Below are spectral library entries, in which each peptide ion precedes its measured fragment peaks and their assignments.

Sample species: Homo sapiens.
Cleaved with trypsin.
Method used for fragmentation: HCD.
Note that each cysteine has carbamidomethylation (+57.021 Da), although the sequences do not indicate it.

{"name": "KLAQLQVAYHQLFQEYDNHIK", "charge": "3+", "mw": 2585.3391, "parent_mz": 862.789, "data": [[110.0721, 899, "Imm-H"], [129.1029, 999, "y1-H2O"], [136.0761, 223, "Imm-Y"], [185.1291, 88, "internal LA"], [196.1462, 93], [197.1657, 209], [200.1039, 312, "internal AQ"], [235.0833, 100], [242.1506, 225, "internal QL"], [242.1873, 92, "b2"], [251.1504, 114, "internal HI"], [252.1109, 196, "internal NH"], [266.1262, 233, "internal HQ"], [301.1306, 117, "internal YH"], [313.1902, 438, "internal LAQ"], [341.2184, 95, "internal LQV"], [353.1826, 113], [365.1952, 95, "internal NHI"], [424.2606, 90, "b4-NH3"], [494.2763, 89, "y4-NH3"], [500.2246, 101, "internal AYHQ"], [511.3008, 462, "y4"], [523.2899, 83], [526.3712, 91], [576.8300, 391, "b10^2"], [585.3468, 235], [585.8493, 239], [626.3280, 111, "y5"], [626.8613, 99], [639.3932, 104], [640.8622, 759, "b11^2"], [659.2407, 100], [683.9086, 93], [697.4007, 101, "b12^2"], [697.9060, 226], [761.7269, 85], [772.3419, 96], [781.4982, 117, "b7"], [789.3916, 328, "y6"], [823.4182, 89], [840.4402, 104], [852.5339, 104, "b8"], [857.7827, 108], [918.4435, 271, "y7"], [1000.4926, 86], [1008.5037, 187, "y16-NH3^2"], [1015.6017, 406, "b9"], [1028.4935, 83, "y8-H2O"], [1029.4695, 354, "y8-NH3"], [1039.5361, 105], [1046.5071, 108, "y8"], [1047.4816, 242], [1073.5332, 93, "y17^2"], [1096.0621, 92], [1129.5635, 97], [1138.0795, 93], [1152.6415, 340, "b10"], [1165.0865, 95], [1173.5996, 221], [1176.5273, 215, "y9-NH3"], [1193.5667, 524, "y9"], [1289.6167, 105, "y10-NH3"], [1306.6426, 403, "y10"], [1417.6908, 111, "y11-NH3"]]}
How sure: firm

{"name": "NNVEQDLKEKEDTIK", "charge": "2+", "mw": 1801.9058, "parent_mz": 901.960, "data": [[129.1034, 79, "y1-H2O"], [130.0873, 30, "y1-NH3"], [147.1140, 121, "y1"], [184.0728, 82], [201.1003, 26, "a2"], [212.0683, 156, "b2-NH3"], [229.0949, 695, "b2"], [260.1980, 86, "y2"], [300.1685, 32, "a3"], [311.1368, 124, "b3-NH3"], [328.1636, 461, "b3"], [357.1801, 29, "internal VEQ"], [361.2463, 247, "y3"], [457.2079, 161, "b4"], [476.2751, 155, "y4"], [534.3079, 35], [605.3195, 99, "y5"], [665.3481, 30, "y11-NH3^2"], [673.8656, 36, "y11^2"], [683.2672, 30, "b6-NH3"], [700.2912, 110, "b6"], [721.8455, 75, "b12^2"], [733.4183, 180, "y6"], [738.3842, 151, "y12^2"], [750.8387, 27], [763.8533, 28, "b13-NH3^2"], [772.3770, 31, "b13^2"], [772.8770, 33, "b13^2 13C"], [787.9241, 192, "y13^2"], [811.8870, 38], [813.3792, 39, "b7"], [814.9086, 126], [828.9119, 171, "b14^2"], [837.9161, 110], [844.4441, 141, "y7-H2O"], [850.4307, 36], [862.4623, 225, "y7"], [884.4465, 88], [884.9323, 131], [885.4498, 96], [891.4785, 35], [892.9645, 428, "precursor-H2O^2"], [893.4572, 999, "precursor-NH3^2"], [990.5609, 171, "y8"], [991.5519, 42], [1070.5168, 104, "b9"], [1072.5428, 46], [1103.6367, 233, "y9"], [1198.6028, 39, "b10"], [1200.6146, 62], [1216.5653, 27], [1218.6703, 241, "y10"], [1311.6436, 40], [1327.6666, 73, "b11"], [1328.6904, 70], [1329.6744, 203], [1346.7351, 177, "y11"], [1442.6913, 139, "b12"], [1457.7604, 71, "y12-H2O"], [1458.7446, 30, "y12-NH3"], [1475.7739, 264, "y12"], [1480.7865, 28], [1543.7352, 29, "b13"], [1657.8533, 30]]}
How sure: firm